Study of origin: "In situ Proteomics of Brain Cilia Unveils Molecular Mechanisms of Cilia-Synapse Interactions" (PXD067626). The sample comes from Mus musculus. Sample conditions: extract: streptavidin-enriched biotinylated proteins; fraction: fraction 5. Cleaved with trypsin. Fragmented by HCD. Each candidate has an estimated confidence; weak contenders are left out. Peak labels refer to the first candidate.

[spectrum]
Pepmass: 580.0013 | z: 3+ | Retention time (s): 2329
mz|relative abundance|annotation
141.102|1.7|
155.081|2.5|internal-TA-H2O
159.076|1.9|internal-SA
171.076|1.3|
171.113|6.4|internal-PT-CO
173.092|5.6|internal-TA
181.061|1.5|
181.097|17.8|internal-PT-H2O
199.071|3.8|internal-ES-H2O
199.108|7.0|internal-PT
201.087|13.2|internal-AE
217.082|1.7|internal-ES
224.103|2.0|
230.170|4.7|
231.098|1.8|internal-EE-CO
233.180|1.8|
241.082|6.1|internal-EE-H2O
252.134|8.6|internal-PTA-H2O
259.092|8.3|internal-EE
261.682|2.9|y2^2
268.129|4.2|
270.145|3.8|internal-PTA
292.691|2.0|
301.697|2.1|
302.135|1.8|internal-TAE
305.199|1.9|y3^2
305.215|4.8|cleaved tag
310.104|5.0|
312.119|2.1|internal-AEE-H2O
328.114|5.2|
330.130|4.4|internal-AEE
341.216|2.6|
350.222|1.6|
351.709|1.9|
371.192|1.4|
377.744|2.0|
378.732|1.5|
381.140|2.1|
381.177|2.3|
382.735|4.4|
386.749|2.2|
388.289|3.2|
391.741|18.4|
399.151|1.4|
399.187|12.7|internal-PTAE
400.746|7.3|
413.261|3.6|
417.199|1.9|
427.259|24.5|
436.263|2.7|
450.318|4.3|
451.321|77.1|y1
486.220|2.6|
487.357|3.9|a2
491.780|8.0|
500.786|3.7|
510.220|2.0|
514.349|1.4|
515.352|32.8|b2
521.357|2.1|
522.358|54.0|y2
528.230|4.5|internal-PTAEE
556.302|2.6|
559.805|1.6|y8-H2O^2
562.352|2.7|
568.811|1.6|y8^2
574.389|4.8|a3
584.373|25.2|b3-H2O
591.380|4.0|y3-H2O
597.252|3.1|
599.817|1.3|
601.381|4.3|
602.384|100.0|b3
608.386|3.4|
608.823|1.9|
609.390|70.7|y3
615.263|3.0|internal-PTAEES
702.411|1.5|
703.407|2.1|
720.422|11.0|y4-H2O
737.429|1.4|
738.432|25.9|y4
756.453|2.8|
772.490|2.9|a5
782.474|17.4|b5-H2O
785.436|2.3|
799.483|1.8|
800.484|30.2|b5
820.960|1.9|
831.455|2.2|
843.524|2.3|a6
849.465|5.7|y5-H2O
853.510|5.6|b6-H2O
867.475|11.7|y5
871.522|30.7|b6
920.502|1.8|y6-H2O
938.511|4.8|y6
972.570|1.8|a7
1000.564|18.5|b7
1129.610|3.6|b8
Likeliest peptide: [TMTpro]-PLSPTAEESAK[TMTpro] [high, 99%]
PTMs: a TMTpro tag on the N-terminus and a TMTpro tag on K11
Elemental formula: C64[13C]14H130N14[15N]4O25
Calculated monoisotopic mass: 1736.9806 Da
Cleavages seen: 8 of 10
Source protein: Protein bassoon (Bsn, O88737)
Species: Mus musculus
Residues the ladder does not order: P1-L2, P4-T5